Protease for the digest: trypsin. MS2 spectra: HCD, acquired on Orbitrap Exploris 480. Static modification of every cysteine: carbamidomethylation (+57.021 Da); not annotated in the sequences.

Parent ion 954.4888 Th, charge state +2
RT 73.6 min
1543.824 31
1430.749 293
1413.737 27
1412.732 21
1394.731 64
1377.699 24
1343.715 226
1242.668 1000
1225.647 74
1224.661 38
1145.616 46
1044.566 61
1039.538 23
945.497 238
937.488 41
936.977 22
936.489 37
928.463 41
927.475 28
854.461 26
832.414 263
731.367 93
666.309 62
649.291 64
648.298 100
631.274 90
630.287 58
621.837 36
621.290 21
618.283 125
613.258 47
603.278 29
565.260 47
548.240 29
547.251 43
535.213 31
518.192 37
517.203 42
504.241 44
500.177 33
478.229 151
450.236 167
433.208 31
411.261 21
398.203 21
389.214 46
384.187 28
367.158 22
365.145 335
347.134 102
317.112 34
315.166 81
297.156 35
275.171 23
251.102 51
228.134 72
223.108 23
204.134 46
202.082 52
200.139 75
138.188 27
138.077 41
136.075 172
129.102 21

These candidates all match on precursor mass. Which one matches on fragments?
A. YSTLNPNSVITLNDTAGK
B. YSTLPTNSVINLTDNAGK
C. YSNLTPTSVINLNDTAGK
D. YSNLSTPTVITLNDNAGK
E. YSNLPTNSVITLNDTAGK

YSNLSTPTVITLNDNAGK, option D.

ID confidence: confident, 99%
Fragment assignments: 129.102 y1-H2O+, 136.075 imm. Y, 200.139 internal NL-CO, 202.082 internal SN, 204.134 y2+, 223.108 a2+, 228.134 internal NL, 251.102 b2+, 275.171 y3+, 297.156 internal SNL-H2O, 315.166 internal SNL, 347.134 b3-H2O+, 365.145 b3+, 389.214 y4+, 411.261 internal PTVI, 450.236 a4+, 478.229 b4+, 504.241 y5+, 547.251 b5-H2O+, 548.240 b5-NH3+, 565.260 b5+, 618.283 y6+, 621.837 y12++, 648.298 b6-H2O+, 666.309 b6+, 731.367 y7+, 832.414 y8+, 945.497 y9+, 1044.566 y10+, 1145.616 y11+, 1224.661 y12-H2O+, 1225.647 y12-NH3+, 1242.668 y12+, 1343.715 y13+, 1412.732 y14-H2O+, 1413.737 y14-H2O+ M+1, 1430.749 y14+, 1543.824 y15+